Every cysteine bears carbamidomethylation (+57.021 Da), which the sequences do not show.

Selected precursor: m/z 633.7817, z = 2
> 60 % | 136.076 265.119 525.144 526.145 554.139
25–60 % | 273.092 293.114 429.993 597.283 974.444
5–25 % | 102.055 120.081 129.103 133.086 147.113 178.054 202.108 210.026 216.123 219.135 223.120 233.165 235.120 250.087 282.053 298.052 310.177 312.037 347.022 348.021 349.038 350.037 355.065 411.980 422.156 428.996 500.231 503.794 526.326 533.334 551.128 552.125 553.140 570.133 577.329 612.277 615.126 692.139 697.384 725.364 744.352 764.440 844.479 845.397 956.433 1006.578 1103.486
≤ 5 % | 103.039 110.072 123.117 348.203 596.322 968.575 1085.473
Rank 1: YEETFPHICA
Confidence: 99%
Elemental formula: C57H79N13O18S
Calculated monoisotopic mass: 1265.5387 Da
Error: +8.0 ppm
Explained intensity: 37%
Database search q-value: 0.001
Species: Homo sapiens
Order taken from the database: H7-I8, C9-A10
Explained peaks: {"imm(E)": 102.055, "imm(H)": 110.072, "imm(F)": 120.081, "imm(Y)": 136.076, "y2": 250.087, "a2": 265.119, "b2": 293.114, "internal-PHI": 348.203, "b3": 422.156, "y4": 500.231, "y5": 597.283, "y6": 744.352, "y7": 845.397, "y8-H2O": 956.433, "y8": 974.444, "y9-H2O": 1085.473, "y9": 1103.486}

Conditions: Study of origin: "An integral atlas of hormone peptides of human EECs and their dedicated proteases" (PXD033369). The origin of the sample is Homo sapiens. Human ileum-derived organoids with doxycycline-inducible NEUROG3 were differentiated into enteroendocrine cells to study prohormone processing. CRISPR-Cas9 knockouts of hormone-processing proteases (PCSK1, PCSK2, PCSK1/PCSK2, CPE, CPB1 and others) were compared with parental and wild-type sibling clones by peptidomics of intracellular lysates and stimulated secretomes, in technical triplicates. Recorded for this sample: genotype: wild type. No digest: the peptides were measured without adding a protease. The experiment used Orbitrap Exploris 480 as its mass spectrometer.